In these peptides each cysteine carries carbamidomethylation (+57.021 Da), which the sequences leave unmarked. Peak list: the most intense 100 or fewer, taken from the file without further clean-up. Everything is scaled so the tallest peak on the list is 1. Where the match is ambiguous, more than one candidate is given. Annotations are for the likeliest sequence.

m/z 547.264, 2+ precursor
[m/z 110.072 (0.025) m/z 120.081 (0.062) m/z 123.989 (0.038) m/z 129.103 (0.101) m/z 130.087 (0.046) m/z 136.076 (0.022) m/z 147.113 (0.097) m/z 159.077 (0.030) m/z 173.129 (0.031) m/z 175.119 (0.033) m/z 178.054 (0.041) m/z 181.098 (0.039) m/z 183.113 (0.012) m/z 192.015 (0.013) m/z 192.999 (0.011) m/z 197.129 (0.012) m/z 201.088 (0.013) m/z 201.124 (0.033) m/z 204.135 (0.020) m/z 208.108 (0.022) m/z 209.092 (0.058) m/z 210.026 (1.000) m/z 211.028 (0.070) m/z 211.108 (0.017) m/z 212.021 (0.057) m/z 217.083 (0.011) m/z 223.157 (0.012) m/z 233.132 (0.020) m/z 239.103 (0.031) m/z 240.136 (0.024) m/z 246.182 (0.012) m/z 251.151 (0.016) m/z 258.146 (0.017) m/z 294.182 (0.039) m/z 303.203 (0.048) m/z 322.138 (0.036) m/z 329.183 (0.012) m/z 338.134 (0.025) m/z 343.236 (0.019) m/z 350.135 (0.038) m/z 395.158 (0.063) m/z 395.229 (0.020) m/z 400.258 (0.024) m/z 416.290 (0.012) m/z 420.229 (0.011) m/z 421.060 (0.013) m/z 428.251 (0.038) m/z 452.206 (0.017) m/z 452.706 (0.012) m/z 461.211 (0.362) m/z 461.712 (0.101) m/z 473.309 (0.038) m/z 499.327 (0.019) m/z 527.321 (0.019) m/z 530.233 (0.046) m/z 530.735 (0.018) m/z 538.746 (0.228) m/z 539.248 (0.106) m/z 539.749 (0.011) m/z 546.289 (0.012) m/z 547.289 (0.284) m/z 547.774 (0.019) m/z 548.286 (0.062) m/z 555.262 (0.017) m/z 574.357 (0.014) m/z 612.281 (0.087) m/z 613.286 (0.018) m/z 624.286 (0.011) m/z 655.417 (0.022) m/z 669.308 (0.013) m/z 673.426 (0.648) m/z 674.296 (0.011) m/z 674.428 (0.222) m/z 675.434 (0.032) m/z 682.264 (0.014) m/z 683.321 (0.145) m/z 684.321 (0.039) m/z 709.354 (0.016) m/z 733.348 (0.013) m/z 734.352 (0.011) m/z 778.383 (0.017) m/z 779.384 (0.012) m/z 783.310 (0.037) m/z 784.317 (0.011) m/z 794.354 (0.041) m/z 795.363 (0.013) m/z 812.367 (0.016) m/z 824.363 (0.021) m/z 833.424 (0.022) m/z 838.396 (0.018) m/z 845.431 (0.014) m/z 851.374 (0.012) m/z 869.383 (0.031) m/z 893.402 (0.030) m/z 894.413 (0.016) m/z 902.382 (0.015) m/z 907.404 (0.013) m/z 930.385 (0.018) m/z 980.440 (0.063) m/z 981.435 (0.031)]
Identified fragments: y1-H2O at 129.10 | y1-NH3 at 130.09 | y1 at 147.11 | a2 at 173.13 | b2-H2O at 183.11 | b2 at 201.12 | y3 at 420.23 | p-NH3 2+ at 538.75 | p-NH3 2+ iso1 at 539.25 | p-NH3 2+ iso2 at 539.75 | b6 at 674.30 | y6 at 778.38 | y6 iso1 at 779.38 | y7 at 893.40 | y7 iso1 at 894.41 | b8-NH3 at 930.39 | y8 at 980.44 | y8 iso1 at 981.44
Likeliest peptide: ISDTQECIK 90%
Modified residues: only the fixed ones; Calculated monoisotopic mass: 1092.5121 Da; Explained intensity: 16%; Precursor neutral mass: 1092.513 Da; Termini: one end was not made by the enzyme

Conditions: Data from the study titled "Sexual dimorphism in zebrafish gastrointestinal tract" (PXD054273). Taxon: Danio rerio. The sample: material: gastrointestinal tract. Protein cleavage by trypsin. Spectra were acquired by HCD fragmentation; the instrument was Q Exactive HF.